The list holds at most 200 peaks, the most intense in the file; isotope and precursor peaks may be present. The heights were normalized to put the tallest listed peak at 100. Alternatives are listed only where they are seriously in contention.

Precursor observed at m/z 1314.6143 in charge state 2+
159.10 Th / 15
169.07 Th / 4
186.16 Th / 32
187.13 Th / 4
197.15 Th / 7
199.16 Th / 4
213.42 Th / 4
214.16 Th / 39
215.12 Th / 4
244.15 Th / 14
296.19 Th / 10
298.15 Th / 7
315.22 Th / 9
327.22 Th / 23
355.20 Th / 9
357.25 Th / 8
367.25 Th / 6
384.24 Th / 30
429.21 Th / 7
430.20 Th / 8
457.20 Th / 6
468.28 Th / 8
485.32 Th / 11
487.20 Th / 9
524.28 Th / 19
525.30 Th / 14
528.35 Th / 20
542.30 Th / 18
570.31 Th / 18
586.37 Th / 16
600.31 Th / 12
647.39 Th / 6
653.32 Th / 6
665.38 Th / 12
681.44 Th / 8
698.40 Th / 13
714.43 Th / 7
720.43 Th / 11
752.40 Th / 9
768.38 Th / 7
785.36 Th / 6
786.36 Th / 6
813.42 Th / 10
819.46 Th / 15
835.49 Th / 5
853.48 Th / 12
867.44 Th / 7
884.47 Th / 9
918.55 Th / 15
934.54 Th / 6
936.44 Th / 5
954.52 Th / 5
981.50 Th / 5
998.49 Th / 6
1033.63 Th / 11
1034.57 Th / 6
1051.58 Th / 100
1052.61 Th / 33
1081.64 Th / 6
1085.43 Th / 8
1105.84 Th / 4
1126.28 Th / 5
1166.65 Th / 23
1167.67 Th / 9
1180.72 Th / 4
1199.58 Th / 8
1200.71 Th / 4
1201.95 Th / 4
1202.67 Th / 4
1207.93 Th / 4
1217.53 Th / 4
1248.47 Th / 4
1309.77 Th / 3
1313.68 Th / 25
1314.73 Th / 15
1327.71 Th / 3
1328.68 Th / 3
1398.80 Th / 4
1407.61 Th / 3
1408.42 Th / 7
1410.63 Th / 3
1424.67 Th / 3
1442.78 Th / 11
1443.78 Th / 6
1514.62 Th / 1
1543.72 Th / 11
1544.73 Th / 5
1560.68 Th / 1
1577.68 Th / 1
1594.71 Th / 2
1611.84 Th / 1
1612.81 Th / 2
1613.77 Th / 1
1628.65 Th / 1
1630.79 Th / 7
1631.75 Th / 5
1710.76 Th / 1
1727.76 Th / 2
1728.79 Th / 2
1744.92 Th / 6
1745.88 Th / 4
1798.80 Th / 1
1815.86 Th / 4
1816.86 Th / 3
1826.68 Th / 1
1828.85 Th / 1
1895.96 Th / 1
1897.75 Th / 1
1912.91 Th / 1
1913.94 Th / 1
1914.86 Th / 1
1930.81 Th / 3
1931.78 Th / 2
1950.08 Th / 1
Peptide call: NVLGWQDANSTEFDPTTSHPVVVD (prob. 0.99)
PTMs: none
Calculated mass: 2627.2140 Da
Bonds covered: 17 of 23
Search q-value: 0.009
Stretches of unproven order: N1-V2, E12-F13, P20-D24
Peaks accounted for:
immonium W: 159.10
a2+: 186.16
b2-NH3+: 197.15
b2+: 214.16
y3-NH3+: 315.22
b3+: 327.22
b4-NH3+: 367.25
b4+: 384.24
y5+: 528.35
a5+: 542.30
b5+: 570.31
y6-H2O+: 647.39
y6+: 665.38
b6-NH3+: 681.44
b6+: 698.40
y7+: 752.40
a7+: 785.36
b7+: 813.42
y8-H2O+: 835.49
y8+: 853.48
b8-NH3+: 867.44
b8+: 884.47
y9-H2O+: 936.44
y9+: 954.52
b9-NH3+: 981.50
b9+: 998.49
y10-H2O+: 1033.63
y10+: 1051.58
y10+ iso1: 1052.61
b10+: 1085.43
y11+: 1166.65
y11+ iso1: 1167.67
y13-H2O+: 1424.67
y13+: 1442.78
y13+ iso1: 1443.78
y14+: 1543.72
y14+ iso1: 1544.73
b14-NH3+: 1560.68
b14+: 1577.68
y15-H2O+: 1612.81
y15-H2O+ iso1: 1613.77
y15+: 1630.79
y15+ iso1: 1631.75
y16-NH3+: 1727.76
y16-NH3+ iso1: 1728.79
y16+: 1744.92
y16+ iso1: 1745.88
y17-NH3+: 1798.80
y17+: 1815.86
y17+ iso1: 1816.86
y18-H2O+: 1912.91
y18+: 1930.81
y18+ iso1: 1931.78

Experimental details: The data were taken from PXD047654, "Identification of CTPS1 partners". Biological source: Homo sapiens. Sample conditions: strain: HEK293T; material: cells; extract: GFP-Trap immunoprecipitate, on-bead tryptic digest. Proteins were cut into peptides with trypsin. Instrument: Orbitrap Fusion; fragmentation: HCD. Fragment m/z values are accurate only to about 0.5.